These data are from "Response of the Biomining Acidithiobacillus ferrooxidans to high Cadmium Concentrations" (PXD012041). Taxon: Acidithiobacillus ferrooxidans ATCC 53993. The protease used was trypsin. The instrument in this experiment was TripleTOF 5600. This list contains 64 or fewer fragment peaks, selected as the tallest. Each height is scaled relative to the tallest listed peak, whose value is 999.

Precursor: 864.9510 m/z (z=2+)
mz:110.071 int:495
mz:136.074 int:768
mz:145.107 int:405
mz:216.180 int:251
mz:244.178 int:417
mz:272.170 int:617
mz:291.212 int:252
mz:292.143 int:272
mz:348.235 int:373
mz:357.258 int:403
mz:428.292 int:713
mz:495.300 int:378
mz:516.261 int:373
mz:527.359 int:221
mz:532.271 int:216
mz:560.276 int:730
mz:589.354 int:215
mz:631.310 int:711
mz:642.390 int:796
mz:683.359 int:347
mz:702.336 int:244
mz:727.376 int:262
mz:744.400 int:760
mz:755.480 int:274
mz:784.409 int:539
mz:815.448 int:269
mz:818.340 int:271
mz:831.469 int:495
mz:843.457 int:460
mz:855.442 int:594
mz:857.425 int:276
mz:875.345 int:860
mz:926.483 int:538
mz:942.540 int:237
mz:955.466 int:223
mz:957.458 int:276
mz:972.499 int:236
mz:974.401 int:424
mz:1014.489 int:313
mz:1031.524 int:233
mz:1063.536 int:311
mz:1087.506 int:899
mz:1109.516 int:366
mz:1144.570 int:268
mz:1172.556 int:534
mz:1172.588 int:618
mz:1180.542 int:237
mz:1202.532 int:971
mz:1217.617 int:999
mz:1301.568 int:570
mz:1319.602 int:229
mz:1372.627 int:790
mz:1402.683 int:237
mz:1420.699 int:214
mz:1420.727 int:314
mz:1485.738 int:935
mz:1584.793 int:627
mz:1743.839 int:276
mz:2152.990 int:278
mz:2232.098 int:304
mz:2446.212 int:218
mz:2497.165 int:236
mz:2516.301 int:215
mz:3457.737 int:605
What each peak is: 818.340 y_6, 875.345 y_7, 1087.506 y_9, 1202.532 y_10, 1372.627 y_12, 1485.738 y_13, 244.178 b_1, 357.258 b_2, 428.292 b_3, 527.359 b_4, 642.390 b_5, 755.480 b_6, 216.180 a_1, 136.074 Y immonium, 145.107 cleaved tag
Peptide: [iTRAQ4plex]-VLAVDLVGPYYC[Methylthio]AR 0.99
Mods: an iTRAQ 4-plex tag on the N-terminus and methylthio (MMTS) blocking on C12
Precursor error: +0.8 ppm
Explained intensity: 32%
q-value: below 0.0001
Species: Acidithiobacillus ferrooxidans
Measured neutral mass: 1727.887 Da
Residues the ladder does not order: P9-R14